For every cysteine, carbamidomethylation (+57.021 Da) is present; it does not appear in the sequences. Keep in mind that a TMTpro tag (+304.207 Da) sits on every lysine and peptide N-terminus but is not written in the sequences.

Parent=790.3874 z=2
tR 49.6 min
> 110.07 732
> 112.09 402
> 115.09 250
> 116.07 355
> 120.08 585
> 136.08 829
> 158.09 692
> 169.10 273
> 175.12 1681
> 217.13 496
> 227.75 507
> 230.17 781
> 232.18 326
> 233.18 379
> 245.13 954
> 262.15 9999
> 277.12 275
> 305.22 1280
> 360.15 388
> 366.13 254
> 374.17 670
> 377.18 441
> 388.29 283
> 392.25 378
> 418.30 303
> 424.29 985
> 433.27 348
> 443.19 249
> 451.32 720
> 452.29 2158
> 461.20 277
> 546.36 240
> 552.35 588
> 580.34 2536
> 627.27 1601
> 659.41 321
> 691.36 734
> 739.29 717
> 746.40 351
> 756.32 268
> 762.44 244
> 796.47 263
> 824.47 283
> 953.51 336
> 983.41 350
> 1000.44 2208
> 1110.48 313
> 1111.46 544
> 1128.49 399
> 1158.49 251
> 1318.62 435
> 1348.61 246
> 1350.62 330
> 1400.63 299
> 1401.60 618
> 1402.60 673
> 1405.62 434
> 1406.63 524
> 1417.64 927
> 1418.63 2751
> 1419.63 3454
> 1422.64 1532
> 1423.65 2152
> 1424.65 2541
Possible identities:
#1 FQPFESYDSR, probability 99%
Monoisotopic mass: 1578.7639 Da; Share of listed intensity explained: 57%; Bonds covered: 7 of 9; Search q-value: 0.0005; Neutral mass: 1578.760 Da; Residues the ladder does not order: P3-F4, S6-Y7
Assigned peaks: {"262.15": "y(2)", "580.34": "b(2)", "1000.44": "y(8)", "452.29": "b(1)", "175.12": "y(1)", "627.27": "y(5)", "305.22": "intact tag", "424.29": "a(1)", "245.13": "y(2)-17", "136.08": "Imm-Y", "739.29": "y(6)-17", "158.09": "y(1)-17", "374.17": "PFE internal", "552.35": "a(2)", "120.08": "Imm-F", "1111.46": "y(9)-17", "377.18": "y(3)", "1318.62": "b(8)", "112.09": "Imm-R-17", "1128.49": "y(9)", "360.15": "y(3)-17", "983.41": "y(8)-17", "953.51": "b(5)", "1110.48": "y(9)-18", "824.47": "b(4)", "461.20": "PFES internal", "277.12": "FE internal", "756.32": "y(6)", "796.47": "a(4)", "366.13": "SYD internal", "443.19": "y(7)-18^2+"}

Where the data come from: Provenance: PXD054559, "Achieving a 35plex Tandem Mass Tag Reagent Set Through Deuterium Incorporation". Source species: Homo sapiens. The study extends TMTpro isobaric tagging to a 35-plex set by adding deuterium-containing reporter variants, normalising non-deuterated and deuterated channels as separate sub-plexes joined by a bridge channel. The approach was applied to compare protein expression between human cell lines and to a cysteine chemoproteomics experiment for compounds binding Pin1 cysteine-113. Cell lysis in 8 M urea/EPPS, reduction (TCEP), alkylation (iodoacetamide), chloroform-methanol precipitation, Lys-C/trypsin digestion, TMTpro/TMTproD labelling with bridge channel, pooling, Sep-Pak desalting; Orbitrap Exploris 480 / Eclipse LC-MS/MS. Experimental condition: material: cells. Digest: trypsin. How were the ions fragmented? By HCD.